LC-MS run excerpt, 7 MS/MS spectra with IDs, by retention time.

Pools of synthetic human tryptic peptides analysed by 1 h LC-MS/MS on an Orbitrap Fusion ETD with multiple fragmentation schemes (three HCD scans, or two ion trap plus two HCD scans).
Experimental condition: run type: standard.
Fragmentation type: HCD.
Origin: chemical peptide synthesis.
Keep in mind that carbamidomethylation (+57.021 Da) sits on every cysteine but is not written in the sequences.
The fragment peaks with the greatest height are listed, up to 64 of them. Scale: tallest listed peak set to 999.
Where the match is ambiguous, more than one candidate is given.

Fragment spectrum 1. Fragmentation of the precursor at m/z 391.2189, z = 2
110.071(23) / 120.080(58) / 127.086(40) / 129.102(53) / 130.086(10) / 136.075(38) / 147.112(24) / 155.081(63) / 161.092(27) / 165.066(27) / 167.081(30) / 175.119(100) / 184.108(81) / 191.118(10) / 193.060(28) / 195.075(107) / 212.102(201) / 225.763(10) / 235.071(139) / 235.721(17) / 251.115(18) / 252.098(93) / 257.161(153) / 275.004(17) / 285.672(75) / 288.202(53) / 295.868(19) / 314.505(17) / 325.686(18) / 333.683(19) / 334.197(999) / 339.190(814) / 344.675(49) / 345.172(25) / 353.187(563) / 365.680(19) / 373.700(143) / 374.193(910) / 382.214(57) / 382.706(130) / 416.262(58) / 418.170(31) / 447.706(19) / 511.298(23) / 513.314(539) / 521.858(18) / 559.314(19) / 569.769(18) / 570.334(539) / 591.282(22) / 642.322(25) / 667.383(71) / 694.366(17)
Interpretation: NPGPQLR
Match confidence: 99%
Lower-ranked matches: none
Modified residues: none | Formula: C33H56N12O10 | Precursor mass error: -1.3 ppm | Residues whose order the peaks leave open: none
Assignments:
  127.09 int. PG-28
  155.08 int. PG
  175.12 y1
  184.11 a2
  195.08 b2-17
  212.10 b2
  251.12 b3-18
  252.10 b3-17
  257.16 y4^2
  285.67 y5^2
  288.20 y2
  325.69 y6-17^2
  334.20 y6^2
  382.21 precursor-18^2
  382.71 precursor-17^2
  416.26 y3
  513.31 y4
  570.33 y5
  667.38 y6

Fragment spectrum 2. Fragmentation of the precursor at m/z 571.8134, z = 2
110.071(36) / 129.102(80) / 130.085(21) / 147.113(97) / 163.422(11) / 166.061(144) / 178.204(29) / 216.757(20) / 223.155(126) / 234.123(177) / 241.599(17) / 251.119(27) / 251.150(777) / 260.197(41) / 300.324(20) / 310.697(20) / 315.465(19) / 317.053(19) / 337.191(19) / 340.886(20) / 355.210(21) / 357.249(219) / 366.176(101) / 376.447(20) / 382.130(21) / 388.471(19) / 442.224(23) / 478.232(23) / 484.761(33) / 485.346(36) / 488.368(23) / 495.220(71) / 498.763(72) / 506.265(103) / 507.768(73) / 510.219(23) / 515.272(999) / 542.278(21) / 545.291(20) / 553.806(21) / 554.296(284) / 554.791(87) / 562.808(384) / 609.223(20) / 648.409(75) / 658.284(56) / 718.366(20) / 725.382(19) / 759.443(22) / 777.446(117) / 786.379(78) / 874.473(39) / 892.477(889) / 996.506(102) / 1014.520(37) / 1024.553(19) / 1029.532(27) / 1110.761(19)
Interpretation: LHDEYKPLK
Match confidence: 99%
Lower-ranked matches: none
Modified residues: none | Formula: C53H83N13O15 | Precursor mass error: -0.8 ppm | Residues whose order the peaks leave open: none
Assignments:
  110.07 immonium H
  129.10 y1-18
  130.09 y1-17
  147.11 y1
  223.16 a2
  251.15 b2
  260.20 y2
  357.25 y3
  366.18 b3
  442.22 b7^2
  485.35 y4
  495.22 b4
  498.76 b8^2
  506.27 y8-18^2
  515.27 y8^2
  562.81 precursor-18^2
  648.41 y5
  658.28 b5
  759.44 y6-18
  777.45 y6
  786.38 b6
  874.47 y7-18
  892.48 y7
  996.51 b8
  1029.53 y8

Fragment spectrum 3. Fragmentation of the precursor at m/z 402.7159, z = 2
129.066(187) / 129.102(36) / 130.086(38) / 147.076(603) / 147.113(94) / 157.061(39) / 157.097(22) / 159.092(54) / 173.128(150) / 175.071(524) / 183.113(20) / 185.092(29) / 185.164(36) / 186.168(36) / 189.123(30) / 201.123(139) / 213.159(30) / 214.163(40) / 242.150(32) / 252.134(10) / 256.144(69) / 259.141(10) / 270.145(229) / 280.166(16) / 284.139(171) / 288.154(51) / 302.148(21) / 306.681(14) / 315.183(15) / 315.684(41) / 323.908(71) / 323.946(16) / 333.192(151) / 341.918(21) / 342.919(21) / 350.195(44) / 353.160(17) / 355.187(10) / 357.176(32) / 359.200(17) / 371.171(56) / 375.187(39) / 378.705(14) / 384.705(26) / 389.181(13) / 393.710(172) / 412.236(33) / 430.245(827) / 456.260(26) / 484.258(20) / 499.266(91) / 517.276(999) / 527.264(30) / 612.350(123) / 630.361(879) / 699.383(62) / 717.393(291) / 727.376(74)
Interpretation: SSLSPWK
Match confidence: 99%
Lower-ranked matches: none
Modified residues: none | Formula: C37H57N9O11 | Precursor mass error: -0.6 ppm | Residues whose order the peaks leave open: none
Assignments:
  129.10 y1-18
  130.09 y1-17
  147.08 a2
  147.11 y1
  157.06 b2-18
  157.10 int. SP-28
  159.09 immonium W
  173.13 int. SL-28
  175.07 b2
  183.11 int. SL-18
  185.09 int. SP
  201.12 int. SL
  256.14 int. PW-28
  259.14 y4^2
  270.15 b3-18
  284.14 int. PW
  288.15 b3
  306.68 y5-18^2
  315.18 y2-18
  315.68 y5^2
  333.19 y2
  350.20 y6-18^2
  353.16 int. SPW-18
  357.18 b4-18
  359.20 y6^2
  371.17 int. SPW
  375.19 b4
  393.71 precursor-18^2
  412.24 y3-18
  430.25 y3
  484.26 int. LSPW
  499.27 y4-18
  517.28 y4
  612.35 y5-18
  630.36 y5
  699.38 y6-18
  717.39 y6

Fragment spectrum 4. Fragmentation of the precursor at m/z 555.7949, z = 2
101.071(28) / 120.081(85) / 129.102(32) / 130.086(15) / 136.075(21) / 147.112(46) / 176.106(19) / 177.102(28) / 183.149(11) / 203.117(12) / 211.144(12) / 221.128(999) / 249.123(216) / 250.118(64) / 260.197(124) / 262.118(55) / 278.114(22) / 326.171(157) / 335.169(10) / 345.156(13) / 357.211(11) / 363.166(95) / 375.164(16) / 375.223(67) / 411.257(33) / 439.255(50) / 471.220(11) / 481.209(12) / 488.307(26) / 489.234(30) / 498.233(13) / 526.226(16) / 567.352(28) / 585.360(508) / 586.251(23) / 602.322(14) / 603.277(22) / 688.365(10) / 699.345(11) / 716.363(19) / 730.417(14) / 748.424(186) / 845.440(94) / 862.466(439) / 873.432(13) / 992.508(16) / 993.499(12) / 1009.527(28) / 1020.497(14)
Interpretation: TFNYPLDLK
Match confidence: 99%
Lower-ranked matches: none
Modified residues: none | Formula: C53H79N11O15 | Precursor mass error: -0.4 ppm | Residues whose order the peaks leave open: none
Assignments:
  120.08 immonium F
  129.10 y1-18
  130.09 y1-17
  136.08 immonium Y
  147.11 y1
  183.15 int. PL-28
  211.14 int. PL
  221.13 a2
  249.12 b2
  250.12 int. NY-28
  260.20 y2
  262.12 int. FN
  278.11 int. NY
  326.17 int. PLD
  335.17 a3
  345.16 b3-18
  357.21 y3-18
  363.17 b3
  375.16 int. NYP
  375.22 y3
  439.26 int. PLDL
  488.31 y4
  489.23 int. YPLD
  498.23 a4
  526.23 b4
  567.35 y5-18
  585.36 y5
  730.42 y6-18
  748.42 y6
  845.44 y7-17
  862.47 y7
  992.51 y8-17
  1009.53 y8

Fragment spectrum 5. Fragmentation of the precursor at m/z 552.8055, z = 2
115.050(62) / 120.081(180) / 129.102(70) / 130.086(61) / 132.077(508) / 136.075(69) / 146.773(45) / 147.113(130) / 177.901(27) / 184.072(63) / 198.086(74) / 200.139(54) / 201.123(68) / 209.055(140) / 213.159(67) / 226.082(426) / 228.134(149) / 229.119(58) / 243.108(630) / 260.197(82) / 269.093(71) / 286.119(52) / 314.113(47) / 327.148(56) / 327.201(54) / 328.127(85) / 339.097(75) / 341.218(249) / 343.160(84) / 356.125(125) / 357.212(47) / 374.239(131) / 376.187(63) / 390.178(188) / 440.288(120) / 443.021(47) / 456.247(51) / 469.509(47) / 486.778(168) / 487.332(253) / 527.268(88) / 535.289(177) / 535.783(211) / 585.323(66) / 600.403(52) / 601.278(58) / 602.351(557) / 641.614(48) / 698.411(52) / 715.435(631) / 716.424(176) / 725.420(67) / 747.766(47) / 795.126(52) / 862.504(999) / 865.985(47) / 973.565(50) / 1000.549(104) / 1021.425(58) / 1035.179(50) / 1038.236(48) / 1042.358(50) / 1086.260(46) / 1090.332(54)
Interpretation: NQFLDLNLK
Match confidence: 99%
Lower-ranked matches: none
Modified residues: none | Formula: C50H81N13O15 | Precursor mass error: -1.0 ppm | Residues whose order the peaks leave open: N1-Q2, D5-L6
Assignments:
  120.08 immonium F
  129.10 y1-18
  130.09 y1-17
  147.11 y1
  200.14 int. LN-28
  201.12 int. LD-28
  226.08 b2-17
  228.13 int. LN
  229.12 int. LD
  243.11 b2
  260.20 y2
  341.22 int. LNL
  343.16 int. DLN
  357.21 y3-17
  374.24 y3
  376.19 int. FLD
  390.18 b3
  456.25 int. LDLN
  486.78 y8-18^2
  585.32 y5-17
  602.35 y5
  698.41 y6-17
  715.44 y6
  862.50 y7

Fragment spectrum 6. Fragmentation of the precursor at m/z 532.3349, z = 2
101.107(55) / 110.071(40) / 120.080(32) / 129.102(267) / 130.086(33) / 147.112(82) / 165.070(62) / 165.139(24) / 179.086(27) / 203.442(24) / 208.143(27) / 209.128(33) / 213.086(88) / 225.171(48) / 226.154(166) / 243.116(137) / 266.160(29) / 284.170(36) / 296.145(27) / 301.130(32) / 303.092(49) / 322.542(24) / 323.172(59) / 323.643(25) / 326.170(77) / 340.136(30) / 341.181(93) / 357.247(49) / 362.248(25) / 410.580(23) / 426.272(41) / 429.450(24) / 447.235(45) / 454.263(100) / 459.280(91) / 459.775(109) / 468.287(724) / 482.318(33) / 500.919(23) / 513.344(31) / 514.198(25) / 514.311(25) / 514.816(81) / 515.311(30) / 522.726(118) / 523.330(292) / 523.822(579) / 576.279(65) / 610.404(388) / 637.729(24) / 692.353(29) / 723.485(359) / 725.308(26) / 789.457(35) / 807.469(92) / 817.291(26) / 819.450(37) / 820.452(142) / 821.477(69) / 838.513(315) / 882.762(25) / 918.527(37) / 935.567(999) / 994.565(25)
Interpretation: KPDIPRPIK
Match confidence: 99%
Lower-ranked matches: none
Modified residues: none | Formula: C49H86N14O12 | Precursor mass error: +0.3 ppm | Residues whose order the peaks leave open: P7-I8
Assignments:
  101.11 a1
  129.10 y1-18
  130.09 y1-17
  147.11 y1
  208.14 b2-18
  209.13 b2-17
  213.09 int. PD
  226.15 b2
  323.17 b3-18
  326.17 int. PDI
  341.18 b3
  357.25 y3
  362.25 y6^2
  426.27 a4
  454.26 b4
  459.28 b8^2
  459.78 y8-17^2
  468.29 y8^2
  513.34 y4
  523.33 precursor-18^2
  523.82 precursor-17^2
  610.40 y5
  723.49 y6
  821.48 y7-17
  838.51 y7
  918.53 y8-17
  935.57 y8

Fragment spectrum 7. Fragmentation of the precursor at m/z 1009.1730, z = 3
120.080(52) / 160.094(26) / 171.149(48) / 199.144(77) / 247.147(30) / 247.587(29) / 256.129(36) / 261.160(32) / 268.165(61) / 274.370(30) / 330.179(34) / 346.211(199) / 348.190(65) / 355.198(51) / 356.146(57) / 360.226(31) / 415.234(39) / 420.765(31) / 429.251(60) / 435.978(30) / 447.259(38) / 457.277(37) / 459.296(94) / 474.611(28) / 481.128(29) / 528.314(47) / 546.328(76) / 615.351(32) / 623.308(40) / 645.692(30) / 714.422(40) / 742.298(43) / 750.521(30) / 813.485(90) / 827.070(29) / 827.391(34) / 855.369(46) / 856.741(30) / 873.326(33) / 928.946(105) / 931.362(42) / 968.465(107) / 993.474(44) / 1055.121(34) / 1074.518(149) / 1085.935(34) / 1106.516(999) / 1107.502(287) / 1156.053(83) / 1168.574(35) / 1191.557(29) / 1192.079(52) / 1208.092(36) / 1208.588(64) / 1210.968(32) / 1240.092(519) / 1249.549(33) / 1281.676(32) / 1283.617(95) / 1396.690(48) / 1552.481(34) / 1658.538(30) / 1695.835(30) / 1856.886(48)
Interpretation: VVFLSPAVPEEPEAYNLTVLIEMDGHR
Match confidence: 90%
Lower-ranked matches: none
Modified residues: none | Formula: C137H213N33O42S | Precursor mass error: -9.7 ppm | Residues whose order the peaks leave open: P9-R27
Assignments:
  120.08 immonium F
  171.15 a2
  199.14 b2
  346.21 b3
  459.30 b4
  528.31 b5-18
  546.33 b5
  714.42 b7
  813.49 b8
  1192.08 y21^2